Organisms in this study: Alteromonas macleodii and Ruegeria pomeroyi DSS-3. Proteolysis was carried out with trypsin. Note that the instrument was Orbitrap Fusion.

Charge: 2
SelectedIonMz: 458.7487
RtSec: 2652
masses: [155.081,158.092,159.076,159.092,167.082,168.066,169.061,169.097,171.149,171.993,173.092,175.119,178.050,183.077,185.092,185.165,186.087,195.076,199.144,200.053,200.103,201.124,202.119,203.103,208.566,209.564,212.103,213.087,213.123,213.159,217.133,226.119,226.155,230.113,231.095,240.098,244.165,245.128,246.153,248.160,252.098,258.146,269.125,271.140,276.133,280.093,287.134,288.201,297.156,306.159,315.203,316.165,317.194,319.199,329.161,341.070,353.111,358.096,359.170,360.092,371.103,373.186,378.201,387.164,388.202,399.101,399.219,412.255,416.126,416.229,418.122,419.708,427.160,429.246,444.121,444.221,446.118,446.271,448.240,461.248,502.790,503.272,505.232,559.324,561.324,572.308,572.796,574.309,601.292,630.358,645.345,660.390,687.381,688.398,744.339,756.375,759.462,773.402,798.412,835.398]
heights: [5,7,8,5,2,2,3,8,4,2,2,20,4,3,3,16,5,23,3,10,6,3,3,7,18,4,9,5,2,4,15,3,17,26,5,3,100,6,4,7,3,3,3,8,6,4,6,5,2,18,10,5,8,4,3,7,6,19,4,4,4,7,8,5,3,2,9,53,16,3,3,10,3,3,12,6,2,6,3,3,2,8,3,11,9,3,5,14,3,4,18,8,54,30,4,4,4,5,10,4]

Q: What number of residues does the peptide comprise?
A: Its length is 9 residues.

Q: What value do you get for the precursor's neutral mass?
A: M = (m/z − 1.00728) × 2 = 915.483 Da.

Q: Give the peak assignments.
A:
244.165,y2
687.381,y7
412.255,y4
230.113,b2
226.155,y2-H2O
559.324,y5
315.203,y3
798.412,y8-NH3
212.103,b2-H2O
373.186,internal GAFP
287.134,b3
276.133,internal GAF
213.087,b2-NH3
316.165,internal AFP
630.358,y6
269.125,b3-H2O
202.119,a2

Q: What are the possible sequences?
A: TQGAFPAPK
Estimated confidence: 0.99

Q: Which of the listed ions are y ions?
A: y2, y3, y4, y5, y6 and y7.

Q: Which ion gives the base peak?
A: The annotation at m/z 244.165 is y2, which stands for the last 2 residues (PK), charge 1+.